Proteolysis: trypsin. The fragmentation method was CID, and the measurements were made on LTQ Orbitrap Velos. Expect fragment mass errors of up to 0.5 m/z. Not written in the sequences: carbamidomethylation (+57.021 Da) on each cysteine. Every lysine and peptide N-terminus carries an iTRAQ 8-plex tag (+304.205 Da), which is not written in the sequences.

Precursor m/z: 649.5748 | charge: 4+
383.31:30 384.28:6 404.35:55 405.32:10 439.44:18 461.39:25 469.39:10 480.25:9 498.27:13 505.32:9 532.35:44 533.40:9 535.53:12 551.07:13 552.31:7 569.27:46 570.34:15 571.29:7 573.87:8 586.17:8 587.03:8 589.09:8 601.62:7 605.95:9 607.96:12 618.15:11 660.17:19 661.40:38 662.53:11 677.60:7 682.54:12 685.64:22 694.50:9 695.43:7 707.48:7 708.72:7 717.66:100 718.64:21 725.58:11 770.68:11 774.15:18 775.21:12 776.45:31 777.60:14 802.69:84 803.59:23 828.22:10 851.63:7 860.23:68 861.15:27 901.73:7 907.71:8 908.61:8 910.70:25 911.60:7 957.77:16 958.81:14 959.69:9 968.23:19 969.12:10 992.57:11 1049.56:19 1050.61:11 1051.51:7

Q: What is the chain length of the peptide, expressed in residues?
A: Its length is 21 residues.

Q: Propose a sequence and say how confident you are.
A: VGAEDTDGIDM(ox)AYRVLADHAR
Match confidence: near certain
Other candidates: none in contention

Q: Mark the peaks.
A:
383.31 → y3
498.27 → y4
569.27 → y5
682.54 → y6
469.39 → y8++
551.07 → y9++
660.17 → y11++
717.66 → y12++
774.15 → y13++
802.69 → y14++
860.23 → y15++
573.87 → y15+++
910.70 → y16++
968.23 → y17++
404.35 → b1
461.39 → b2
532.35 → b3
661.40 → b4
776.45 → b5
992.57 → b7
957.77 → b15++
480.25 → y4-H2O
1049.56 → b8 or b17++
384.28 → y3 M+1
405.32 → b1 M+1
533.40 → b3 M+1
570.34 → y5 M+1
662.53 → b4 M+1
777.60 → b5 M+1

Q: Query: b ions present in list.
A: b1, b2, b3, b4, b5, b7 and b15.